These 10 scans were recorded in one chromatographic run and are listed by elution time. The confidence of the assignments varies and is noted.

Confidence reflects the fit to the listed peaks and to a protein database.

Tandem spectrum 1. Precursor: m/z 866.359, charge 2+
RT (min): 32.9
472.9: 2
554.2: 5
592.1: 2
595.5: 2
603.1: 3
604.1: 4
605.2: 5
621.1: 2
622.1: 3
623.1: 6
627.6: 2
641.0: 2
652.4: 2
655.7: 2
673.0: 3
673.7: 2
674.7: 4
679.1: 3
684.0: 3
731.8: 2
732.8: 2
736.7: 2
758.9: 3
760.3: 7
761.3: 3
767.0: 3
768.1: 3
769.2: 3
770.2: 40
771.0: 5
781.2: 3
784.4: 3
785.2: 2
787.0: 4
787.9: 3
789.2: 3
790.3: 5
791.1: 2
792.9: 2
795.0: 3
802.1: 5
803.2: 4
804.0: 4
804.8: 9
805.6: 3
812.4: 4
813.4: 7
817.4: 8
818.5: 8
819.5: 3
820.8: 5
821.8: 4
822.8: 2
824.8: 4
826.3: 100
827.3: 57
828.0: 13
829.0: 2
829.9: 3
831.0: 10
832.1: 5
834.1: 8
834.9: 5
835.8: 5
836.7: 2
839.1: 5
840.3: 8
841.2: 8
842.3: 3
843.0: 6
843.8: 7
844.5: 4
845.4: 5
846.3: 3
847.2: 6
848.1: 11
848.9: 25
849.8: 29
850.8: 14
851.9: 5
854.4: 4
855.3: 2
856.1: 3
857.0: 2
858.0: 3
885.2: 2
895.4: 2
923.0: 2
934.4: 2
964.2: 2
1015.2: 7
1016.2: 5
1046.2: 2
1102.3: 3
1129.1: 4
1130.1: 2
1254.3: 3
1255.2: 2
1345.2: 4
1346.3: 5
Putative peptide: unidentified

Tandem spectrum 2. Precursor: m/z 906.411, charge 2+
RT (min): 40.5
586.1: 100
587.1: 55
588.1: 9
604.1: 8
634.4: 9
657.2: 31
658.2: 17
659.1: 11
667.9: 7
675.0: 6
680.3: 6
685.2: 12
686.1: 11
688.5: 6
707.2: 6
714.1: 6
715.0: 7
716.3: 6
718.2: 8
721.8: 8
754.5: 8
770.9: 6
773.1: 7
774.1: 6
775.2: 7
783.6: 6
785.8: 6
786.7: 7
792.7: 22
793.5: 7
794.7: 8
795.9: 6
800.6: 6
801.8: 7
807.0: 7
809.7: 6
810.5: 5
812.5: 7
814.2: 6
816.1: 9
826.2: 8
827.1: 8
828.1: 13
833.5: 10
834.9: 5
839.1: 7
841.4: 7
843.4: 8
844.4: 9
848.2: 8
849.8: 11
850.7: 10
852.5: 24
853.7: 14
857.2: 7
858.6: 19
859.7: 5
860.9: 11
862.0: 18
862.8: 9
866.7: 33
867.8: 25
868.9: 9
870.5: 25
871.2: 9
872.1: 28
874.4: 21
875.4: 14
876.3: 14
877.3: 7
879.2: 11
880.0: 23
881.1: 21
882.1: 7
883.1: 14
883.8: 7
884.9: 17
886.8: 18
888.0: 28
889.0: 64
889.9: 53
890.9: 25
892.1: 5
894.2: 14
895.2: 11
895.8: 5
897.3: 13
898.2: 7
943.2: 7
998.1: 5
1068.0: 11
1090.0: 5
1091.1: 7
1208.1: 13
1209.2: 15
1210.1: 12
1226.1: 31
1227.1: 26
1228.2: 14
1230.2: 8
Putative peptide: GTGM[+15.9949]TEEFEEVPVQSR, outside chance, 30%; alternatively anything else, favoured, 70%
Assigned peaks:
- 586.1: y5
- 897.3: parent-H2O(2+)

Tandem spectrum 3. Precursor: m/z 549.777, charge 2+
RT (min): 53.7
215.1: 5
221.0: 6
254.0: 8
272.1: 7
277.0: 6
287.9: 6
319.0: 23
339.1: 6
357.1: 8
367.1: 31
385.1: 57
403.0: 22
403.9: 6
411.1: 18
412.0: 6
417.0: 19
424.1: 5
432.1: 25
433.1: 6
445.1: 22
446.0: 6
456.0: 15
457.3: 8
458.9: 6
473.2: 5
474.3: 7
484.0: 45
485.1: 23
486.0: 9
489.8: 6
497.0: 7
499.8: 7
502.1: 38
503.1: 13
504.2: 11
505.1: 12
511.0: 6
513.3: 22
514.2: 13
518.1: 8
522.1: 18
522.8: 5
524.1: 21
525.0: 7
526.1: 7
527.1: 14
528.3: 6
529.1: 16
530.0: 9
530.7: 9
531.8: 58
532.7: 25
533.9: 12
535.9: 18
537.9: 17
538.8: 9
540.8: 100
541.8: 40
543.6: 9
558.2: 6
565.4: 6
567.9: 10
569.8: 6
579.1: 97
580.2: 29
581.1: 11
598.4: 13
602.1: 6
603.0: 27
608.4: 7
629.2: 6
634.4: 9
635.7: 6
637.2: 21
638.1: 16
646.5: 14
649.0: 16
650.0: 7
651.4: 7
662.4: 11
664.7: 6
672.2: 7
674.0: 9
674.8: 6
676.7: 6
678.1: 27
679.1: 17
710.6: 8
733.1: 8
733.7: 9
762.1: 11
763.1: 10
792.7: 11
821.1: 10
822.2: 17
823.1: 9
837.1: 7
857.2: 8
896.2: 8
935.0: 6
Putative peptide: EFGSVFLGDK, probable, 85%; alternatively anything else, outside chance, 15%
Modified residues: none
Elemental formula: C51H75N11O16
Assigned peaks:
- 319.0: y3
- 432.1: y4
- 579.1: y5
- 678.1: y6
- 822.2: y8
- 277.0: b2
- 403.0: b4-H2O
- 502.1: b5-H2O
- 540.8: parent-H2O(2+)
- 403.9: b4-H2O M+1
- 433.1: y4 M+1
- 503.1: b5-H2O M+1
- 580.2: y5 M+1
- 823.1: y8 M+1

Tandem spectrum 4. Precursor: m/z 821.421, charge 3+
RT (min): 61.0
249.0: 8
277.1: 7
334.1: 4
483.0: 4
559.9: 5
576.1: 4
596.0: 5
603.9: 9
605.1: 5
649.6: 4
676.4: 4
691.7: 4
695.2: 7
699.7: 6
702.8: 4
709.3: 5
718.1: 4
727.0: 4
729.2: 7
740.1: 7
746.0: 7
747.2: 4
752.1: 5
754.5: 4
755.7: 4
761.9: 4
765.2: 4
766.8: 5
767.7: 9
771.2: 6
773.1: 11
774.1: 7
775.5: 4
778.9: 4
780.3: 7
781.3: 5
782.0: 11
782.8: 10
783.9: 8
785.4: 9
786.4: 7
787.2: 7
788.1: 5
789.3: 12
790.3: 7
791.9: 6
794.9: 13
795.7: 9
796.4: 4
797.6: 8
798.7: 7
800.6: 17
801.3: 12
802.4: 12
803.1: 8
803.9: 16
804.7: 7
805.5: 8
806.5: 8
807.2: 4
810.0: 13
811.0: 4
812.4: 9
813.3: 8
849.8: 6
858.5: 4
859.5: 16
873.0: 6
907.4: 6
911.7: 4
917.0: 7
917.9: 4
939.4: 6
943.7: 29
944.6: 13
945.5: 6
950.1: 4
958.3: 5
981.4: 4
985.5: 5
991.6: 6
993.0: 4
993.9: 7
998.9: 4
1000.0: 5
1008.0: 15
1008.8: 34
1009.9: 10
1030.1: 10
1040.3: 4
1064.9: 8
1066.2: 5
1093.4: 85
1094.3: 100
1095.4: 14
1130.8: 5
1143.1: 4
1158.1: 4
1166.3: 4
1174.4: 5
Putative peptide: YIGLEGLDVISTQDM[+15.9949]KPVPADGK, favoured, 70%; alternatively anything else, outside chance, 30%
Assigned peaks:
- 1008.8: y19(2+)
- 1064.9: y20(2+)
- 1093.4: y21(2+)
- 277.1: b2
- 334.1: b3

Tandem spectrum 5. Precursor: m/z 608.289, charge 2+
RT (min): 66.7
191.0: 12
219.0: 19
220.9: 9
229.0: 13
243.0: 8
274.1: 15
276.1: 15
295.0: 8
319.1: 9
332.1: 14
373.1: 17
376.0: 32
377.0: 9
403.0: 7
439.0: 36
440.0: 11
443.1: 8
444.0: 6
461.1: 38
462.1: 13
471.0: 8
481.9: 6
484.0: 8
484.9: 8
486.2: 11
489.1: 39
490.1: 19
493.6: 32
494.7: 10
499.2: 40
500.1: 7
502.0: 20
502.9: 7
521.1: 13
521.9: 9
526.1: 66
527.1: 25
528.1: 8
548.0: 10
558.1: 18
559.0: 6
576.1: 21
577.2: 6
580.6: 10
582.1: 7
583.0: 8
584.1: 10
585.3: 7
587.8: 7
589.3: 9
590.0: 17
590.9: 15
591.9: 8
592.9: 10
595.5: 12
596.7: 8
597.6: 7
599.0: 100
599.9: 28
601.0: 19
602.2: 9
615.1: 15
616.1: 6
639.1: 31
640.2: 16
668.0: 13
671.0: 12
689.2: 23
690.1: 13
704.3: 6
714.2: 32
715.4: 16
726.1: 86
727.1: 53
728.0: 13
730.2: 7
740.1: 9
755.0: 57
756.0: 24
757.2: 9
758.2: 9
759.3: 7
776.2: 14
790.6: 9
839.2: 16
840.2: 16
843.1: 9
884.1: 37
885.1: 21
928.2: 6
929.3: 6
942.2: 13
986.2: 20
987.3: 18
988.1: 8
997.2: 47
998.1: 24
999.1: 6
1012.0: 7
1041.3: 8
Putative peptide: not identified

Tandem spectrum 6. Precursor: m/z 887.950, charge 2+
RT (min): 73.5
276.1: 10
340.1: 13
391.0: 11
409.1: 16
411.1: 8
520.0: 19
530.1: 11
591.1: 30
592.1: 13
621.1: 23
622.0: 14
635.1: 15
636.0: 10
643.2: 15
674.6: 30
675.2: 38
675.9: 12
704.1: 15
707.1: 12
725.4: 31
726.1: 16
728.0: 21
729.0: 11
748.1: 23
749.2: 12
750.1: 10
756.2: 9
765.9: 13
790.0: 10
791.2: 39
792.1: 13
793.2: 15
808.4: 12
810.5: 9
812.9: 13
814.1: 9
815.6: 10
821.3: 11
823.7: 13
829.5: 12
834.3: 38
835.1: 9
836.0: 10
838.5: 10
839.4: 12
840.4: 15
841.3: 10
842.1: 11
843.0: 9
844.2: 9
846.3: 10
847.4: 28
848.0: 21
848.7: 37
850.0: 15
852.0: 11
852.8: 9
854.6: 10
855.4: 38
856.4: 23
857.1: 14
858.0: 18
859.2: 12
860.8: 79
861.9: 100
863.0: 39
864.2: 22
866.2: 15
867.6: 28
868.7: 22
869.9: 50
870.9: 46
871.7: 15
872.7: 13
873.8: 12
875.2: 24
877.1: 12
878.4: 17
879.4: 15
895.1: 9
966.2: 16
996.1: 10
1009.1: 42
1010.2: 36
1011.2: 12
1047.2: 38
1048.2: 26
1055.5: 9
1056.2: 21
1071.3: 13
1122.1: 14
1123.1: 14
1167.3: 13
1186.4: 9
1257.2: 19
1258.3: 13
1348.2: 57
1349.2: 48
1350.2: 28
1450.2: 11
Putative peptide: EPVTPELFASLAEDTR, probable, 90%
Modified residues: none
Elemental formula: C78H123N19O28
Assigned peaks:
- 276.1: y2
- 391.0: y3
- 520.0: y4
- 591.1: y5
- 704.1: y6
- 791.2: y7
- 1009.1: y9
- 1122.1: y10
- 1348.2: y12
- 675.2: y12(2+)
- 725.4: y13(2+)
- 1071.3: b10
- 635.1: b6-H2O
- 748.1: b7-H2O
- 966.2: b9-H2O
- 592.1: y5 M+1
- 749.2: b7-H2O M+1
- 792.1: y7 M+1
- 1349.2: y12 M+1

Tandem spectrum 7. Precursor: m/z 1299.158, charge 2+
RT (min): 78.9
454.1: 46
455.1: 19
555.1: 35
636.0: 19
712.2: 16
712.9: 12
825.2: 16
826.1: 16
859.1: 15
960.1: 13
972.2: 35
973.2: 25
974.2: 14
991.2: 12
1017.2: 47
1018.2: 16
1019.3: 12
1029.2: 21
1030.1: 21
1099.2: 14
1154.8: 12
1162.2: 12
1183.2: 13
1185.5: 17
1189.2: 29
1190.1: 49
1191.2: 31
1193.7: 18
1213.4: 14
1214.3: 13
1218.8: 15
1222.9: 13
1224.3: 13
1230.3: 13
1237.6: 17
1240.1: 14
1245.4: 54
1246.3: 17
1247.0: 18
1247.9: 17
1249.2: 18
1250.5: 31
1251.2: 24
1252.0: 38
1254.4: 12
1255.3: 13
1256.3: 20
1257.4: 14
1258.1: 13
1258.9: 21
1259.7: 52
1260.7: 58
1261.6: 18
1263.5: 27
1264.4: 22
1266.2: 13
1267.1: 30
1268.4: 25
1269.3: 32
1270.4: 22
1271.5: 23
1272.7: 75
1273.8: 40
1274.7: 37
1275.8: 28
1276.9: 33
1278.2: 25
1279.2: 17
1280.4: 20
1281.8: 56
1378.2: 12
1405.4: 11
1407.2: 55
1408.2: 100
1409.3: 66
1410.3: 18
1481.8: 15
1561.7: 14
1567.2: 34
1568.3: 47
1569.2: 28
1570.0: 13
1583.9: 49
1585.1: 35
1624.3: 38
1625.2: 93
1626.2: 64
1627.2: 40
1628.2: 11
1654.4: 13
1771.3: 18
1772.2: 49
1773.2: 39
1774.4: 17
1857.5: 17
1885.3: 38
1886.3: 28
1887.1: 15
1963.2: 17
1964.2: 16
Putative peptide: unknown

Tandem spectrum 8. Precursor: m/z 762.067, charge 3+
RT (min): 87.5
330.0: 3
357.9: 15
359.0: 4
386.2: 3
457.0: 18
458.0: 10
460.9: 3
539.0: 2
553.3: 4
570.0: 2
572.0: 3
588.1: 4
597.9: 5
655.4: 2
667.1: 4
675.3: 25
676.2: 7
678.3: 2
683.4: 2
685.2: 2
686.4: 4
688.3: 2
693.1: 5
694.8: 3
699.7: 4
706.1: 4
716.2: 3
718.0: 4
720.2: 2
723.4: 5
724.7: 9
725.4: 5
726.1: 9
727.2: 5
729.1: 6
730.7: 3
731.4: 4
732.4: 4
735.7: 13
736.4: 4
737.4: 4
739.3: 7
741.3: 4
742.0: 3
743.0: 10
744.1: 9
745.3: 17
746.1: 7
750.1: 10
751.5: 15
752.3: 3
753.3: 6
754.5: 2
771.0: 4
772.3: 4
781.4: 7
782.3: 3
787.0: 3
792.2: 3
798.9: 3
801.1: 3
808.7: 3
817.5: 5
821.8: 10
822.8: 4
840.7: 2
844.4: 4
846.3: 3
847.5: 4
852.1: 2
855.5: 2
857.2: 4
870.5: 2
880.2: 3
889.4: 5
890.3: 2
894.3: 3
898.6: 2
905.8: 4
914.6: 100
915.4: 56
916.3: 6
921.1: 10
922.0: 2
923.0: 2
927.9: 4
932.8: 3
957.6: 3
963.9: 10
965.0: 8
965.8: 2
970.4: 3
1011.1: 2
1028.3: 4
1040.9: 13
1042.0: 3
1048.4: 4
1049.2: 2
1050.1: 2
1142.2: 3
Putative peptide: unknown

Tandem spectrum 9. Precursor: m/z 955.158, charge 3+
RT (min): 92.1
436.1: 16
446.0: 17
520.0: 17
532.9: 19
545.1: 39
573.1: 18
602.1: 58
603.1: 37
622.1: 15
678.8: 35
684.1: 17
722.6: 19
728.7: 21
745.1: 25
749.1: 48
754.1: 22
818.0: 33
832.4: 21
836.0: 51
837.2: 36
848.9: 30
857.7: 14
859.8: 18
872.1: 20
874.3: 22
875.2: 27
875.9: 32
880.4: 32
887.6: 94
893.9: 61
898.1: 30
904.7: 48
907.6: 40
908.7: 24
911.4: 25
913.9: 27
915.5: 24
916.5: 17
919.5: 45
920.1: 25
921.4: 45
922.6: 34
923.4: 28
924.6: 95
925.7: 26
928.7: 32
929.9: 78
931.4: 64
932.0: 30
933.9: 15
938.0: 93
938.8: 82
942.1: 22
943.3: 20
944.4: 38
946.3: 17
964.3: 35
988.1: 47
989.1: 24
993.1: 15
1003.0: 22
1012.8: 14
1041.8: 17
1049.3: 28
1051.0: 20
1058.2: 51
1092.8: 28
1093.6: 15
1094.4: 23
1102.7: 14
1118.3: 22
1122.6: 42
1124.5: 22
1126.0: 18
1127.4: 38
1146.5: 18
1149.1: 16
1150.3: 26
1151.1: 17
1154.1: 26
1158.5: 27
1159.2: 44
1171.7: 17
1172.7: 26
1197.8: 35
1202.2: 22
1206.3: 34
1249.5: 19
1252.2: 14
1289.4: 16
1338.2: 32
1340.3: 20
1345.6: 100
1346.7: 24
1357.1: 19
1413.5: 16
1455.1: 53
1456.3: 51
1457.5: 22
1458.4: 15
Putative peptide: ANPGISALYDQLLVSEDLQSFGEQLR, favoured, 75%; alternatively anything else, outside chance, 25%
Assigned peaks:
- 545.1: y4
- 602.1: y5
- 749.1: y6
- 964.3: y8
- 754.1: y13(2+)
- 931.4: y16(2+)
- 1127.4: y19(2+)
- 1206.3: y21(2+)
- 678.8: b13(2+)
- 893.9: b17(2+)
- 1058.2: b20(2+)
- 1345.6: b25(2+)
- 946.3: y8-H2O
- 436.1: b5-NH3
- 1122.6: b21-H2O(2+)

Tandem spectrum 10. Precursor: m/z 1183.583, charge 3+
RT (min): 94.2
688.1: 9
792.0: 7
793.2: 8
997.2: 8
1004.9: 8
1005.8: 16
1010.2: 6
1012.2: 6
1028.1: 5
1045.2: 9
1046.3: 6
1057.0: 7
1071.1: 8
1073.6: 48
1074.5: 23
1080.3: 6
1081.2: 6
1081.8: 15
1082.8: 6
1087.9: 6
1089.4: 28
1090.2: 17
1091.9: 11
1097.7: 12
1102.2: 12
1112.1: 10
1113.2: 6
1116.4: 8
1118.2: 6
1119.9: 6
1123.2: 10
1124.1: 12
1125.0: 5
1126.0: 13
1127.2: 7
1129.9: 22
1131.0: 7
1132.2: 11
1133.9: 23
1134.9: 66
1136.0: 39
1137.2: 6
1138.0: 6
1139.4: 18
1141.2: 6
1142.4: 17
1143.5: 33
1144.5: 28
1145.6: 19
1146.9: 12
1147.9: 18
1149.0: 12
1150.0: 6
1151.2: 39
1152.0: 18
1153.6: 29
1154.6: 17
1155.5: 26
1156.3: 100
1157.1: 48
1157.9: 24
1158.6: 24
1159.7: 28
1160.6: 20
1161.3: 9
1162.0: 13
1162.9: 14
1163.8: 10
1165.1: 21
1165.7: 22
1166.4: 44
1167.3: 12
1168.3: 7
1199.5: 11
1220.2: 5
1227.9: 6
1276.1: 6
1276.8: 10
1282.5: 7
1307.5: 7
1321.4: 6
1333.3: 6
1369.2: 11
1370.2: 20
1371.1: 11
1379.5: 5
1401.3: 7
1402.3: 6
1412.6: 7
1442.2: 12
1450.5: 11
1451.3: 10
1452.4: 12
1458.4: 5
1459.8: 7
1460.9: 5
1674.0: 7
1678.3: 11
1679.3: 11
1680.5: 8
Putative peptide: no peptide assigned

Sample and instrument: Untargeted LC-MS runs of samples labelled Opuntia (prickly pear cactus), in two groups coded E and EndoR that were acquired on different occasions. Enzymatic digestion was performed using trypsin. The spectra were recorded with CID fragmentation. Expect fragment mass errors of up to 0.5 m/z.